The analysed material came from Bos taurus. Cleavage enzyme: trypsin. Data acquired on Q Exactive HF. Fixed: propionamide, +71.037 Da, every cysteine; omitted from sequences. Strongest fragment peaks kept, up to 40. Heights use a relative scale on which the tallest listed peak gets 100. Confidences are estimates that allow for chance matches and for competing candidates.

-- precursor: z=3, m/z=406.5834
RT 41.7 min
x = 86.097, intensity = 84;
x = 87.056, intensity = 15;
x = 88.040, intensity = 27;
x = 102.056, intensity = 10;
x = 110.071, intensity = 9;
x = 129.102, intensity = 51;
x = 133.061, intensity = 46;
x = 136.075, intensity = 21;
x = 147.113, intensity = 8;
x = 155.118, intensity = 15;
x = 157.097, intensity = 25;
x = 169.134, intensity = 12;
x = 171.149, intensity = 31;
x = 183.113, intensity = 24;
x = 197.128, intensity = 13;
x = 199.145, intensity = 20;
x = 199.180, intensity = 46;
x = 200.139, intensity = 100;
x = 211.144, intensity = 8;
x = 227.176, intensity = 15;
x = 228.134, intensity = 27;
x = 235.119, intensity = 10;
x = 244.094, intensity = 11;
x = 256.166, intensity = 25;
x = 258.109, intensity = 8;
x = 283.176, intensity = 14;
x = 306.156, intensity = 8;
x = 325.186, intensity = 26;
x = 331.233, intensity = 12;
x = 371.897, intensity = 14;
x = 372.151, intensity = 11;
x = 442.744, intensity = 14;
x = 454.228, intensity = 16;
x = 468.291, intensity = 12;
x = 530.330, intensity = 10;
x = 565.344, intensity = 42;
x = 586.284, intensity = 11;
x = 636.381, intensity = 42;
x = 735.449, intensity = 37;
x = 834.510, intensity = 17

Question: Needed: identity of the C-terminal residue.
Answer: The residue is lysine (K).

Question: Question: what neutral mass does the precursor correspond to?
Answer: Using (m/z − 1.00728) × 3, the mass is 1216.728 Da.

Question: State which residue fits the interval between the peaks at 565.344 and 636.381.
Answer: The distance between the peaks is 71.037, which fits the residue mass of alanine (A), 71.037.

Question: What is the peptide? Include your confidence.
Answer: NLGVVVAPHALK
Posterior probability: 99%
Other contenders: none

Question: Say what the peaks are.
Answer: immonium L/I at 86.097; a1 at 87.056; immonium H at 110.071; y1-18 at 129.102; y1 at 147.113; int(GV) at 157.097; int(VV-28) at 171.149; int(VV) at 199.145; a2 at 200.139; b2 at 228.134; int(PH) at 235.119; int(GVV) at 256.166; y5^2 at 283.176; int(APH) at 306.156; y3 at 331.233; y4 at 468.291; y5 at 565.344; y6 at 636.381; y7 at 735.449; y8 at 834.510

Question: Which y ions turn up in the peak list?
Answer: y1, y3, y4, y5, y6, y7 and y8.

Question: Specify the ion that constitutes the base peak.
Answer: m/z 200.139 represents a2, namely the first 2 residues (NL), charge 1+, minus CO.

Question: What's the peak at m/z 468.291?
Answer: The ion observed at m/z 468.291 is y4. It represents the last 4 residues (HALK), charge 1+.

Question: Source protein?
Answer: Large ribosomal subunit protein bL9m (MRPL9, Q2TBK2), residues 196 to 207.